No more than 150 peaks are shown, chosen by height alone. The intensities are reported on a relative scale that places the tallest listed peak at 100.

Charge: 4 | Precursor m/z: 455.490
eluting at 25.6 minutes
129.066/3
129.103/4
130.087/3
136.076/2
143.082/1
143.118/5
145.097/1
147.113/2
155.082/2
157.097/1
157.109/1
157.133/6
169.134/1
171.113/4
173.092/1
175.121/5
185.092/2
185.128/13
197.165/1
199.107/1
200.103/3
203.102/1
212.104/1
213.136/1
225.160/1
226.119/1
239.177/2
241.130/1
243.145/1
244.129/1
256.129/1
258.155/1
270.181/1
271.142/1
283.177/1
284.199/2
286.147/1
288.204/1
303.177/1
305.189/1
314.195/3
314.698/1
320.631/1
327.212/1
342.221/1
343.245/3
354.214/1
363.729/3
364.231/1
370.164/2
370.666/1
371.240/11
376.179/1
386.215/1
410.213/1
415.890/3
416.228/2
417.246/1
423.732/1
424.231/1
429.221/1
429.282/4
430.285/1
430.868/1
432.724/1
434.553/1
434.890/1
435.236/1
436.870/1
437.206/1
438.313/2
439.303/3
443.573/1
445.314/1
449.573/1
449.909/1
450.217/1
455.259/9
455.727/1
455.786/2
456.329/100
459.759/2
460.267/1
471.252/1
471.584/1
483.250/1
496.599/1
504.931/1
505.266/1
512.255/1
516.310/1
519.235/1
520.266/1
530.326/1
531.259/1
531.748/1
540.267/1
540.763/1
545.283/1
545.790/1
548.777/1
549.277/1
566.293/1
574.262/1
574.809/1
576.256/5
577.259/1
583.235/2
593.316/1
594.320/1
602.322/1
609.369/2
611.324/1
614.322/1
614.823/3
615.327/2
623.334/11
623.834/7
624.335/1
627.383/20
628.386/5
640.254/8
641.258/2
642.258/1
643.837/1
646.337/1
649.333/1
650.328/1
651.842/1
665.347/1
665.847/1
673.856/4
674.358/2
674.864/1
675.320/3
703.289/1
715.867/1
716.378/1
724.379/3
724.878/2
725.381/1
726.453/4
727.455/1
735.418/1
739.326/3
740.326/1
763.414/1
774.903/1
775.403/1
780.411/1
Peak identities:
y1+: 175.121
y6++: 459.759
y8++: 574.809
y9++: 623.334
y9+++: 415.890
y10++: 673.856
y10+++: 449.573
y11++: 724.379
y11+++: 483.250
y12++: 774.903
b2+: 129.066
b3+: 200.103
b4+: 271.142
y1-H2O+: 157.109
y2-NH3+: 314.195
y8-NH3++: 566.293
y9-H2O++: 614.322
y9-NH3++: 614.823
y10-NH3++: 665.347
y11-NH3++: 715.867
a4+: 243.145
int. AAT-H2O: 226.119
int. AAT: 244.129
y9+++ iso1: 416.228
y10+++ iso1: 449.909
y9-NH3++ iso1: 615.327
y9++ iso1: 623.834
y9++ iso2: 624.335
y10-NH3++ iso1: 665.847
y10++ iso1: 674.358
y10++ iso2: 674.864
y11++ iso1: 724.878
y11++ iso2: 725.381
y12++ iso1: 775.403
Assignment: GAAATTTPTEHRFFRR
Match probability: 99%
Other candidates: nothing close
Calculated mass: 1817.9285 Da
Taxon: Mus musculus
Order not shown by the fragments: G1-A2, T9-E10, H11-R15
Looks chimeric with: ALVPTPGKK (2+), giving y1+ 147.113, b2+ 185.128, b3+ 284.199, y4+ 429.282, y5+ 530.326, y6+ 627.383, y7+ 726.453

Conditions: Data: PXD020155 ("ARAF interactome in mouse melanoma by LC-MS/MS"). Organism(s): Mus musculus. The sample: strain: NRAS-mutated mouse melanoma cells; material: cultured melanoma cells; medium: HAM F-12 with 10% fetal bovine serum; extract: anti-ARAF immunoprecipitation, on-bead tryptic digest. The digestion used trypsin. Instrument used: Q Exactive HF-X. Fragmentation used: HCD.